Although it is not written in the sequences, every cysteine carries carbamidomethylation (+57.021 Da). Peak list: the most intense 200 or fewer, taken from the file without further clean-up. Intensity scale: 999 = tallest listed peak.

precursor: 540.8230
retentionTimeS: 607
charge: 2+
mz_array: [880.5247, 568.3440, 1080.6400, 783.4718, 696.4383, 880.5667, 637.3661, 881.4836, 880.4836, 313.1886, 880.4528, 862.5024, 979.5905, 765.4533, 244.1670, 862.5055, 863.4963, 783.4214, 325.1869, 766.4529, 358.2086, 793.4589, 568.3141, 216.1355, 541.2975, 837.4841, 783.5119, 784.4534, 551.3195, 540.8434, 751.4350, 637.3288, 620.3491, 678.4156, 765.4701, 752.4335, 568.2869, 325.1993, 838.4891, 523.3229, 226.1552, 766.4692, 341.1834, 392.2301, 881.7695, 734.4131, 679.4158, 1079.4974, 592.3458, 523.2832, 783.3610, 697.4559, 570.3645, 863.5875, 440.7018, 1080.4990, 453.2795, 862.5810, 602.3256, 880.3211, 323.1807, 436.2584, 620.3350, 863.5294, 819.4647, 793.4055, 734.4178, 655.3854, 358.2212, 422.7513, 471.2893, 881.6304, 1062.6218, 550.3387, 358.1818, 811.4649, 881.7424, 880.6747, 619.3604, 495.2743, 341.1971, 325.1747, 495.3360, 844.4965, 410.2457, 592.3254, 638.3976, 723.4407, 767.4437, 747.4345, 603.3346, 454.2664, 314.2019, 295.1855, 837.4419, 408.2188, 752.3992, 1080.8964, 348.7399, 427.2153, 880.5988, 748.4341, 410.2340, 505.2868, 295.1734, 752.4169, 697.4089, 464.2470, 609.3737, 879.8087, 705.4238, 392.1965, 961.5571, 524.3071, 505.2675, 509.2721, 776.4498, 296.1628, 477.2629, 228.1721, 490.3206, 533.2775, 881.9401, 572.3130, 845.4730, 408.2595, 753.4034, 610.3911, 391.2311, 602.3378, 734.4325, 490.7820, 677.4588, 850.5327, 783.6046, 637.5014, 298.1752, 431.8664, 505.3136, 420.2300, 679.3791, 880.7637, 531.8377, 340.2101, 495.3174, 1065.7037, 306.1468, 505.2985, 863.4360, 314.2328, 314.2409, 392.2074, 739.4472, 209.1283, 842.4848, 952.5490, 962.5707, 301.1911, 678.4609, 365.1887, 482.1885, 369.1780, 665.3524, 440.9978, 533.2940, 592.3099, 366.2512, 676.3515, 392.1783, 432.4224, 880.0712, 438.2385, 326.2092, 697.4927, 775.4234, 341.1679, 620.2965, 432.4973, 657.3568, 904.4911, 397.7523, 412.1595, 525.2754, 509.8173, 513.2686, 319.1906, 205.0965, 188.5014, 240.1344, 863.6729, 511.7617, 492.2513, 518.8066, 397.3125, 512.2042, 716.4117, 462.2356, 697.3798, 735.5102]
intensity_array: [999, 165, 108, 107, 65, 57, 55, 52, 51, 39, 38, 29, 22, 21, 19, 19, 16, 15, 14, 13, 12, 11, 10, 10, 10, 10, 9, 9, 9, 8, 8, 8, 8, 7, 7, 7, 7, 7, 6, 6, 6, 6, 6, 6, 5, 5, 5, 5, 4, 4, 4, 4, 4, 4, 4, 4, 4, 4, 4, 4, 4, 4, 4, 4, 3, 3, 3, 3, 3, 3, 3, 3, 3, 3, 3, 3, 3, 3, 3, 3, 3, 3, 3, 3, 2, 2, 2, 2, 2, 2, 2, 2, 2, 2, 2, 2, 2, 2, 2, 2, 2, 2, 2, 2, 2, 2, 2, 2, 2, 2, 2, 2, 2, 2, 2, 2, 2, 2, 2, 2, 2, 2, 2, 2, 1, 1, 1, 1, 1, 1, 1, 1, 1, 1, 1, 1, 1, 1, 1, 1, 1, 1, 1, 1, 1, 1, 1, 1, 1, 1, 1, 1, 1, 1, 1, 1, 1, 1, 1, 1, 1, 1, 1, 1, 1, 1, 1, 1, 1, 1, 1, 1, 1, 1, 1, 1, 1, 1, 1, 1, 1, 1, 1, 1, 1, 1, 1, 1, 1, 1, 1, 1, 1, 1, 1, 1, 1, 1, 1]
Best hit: TVPSKPLNPK (high, 99%)
Modified residues: none | Chemical formula: C49H85N13O14 | Monoisotopic mass: 1079.6339 Da | Share of listed intensity explained: 73% | Bond coverage: 8 of 9 | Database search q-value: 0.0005 | Measured neutral mass: 1079.631 Da | Order not shown by the fragments: P9-K10
Interpreted peaks: 216.14 [internal SK]; 226.16 [y2-H2O]; 244.17 [y2]; 298.18 [b3]; 313.19 [internal PSK]; 325.19 [internal PLN]; 340.21 [y6-NH3^2]; 341.18 [y3-NH3]; 358.21 [y3]; 410.23 [b8-H2O^2]; 453.28 [y4-H2O]; 454.27 [y4-NH3]; 471.29 [y4]; 523.32 [internal PSKPL]; 551.32 [y5-NH3]; 568.34 [y5]; 592.35 [b6-H2O]; 637.37 [internal PSKPLN]; 696.44 [y6]; 705.42 [b7-H2O]; 723.44 [b7]; 765.45 [y7-H2O]; 766.45 [y7-H2O 13C]; 783.47 [y7]; 819.46 [b8-H2O]; 837.48 [b8]; 838.49 [b8 13C]; 862.51 [y8-H2O]; 880.52 [y8]; 979.59 [y9]; 1080.64 [precursor]

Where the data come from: The protein sample was treated with trypsin for digestion. Setup: autoflex, CID.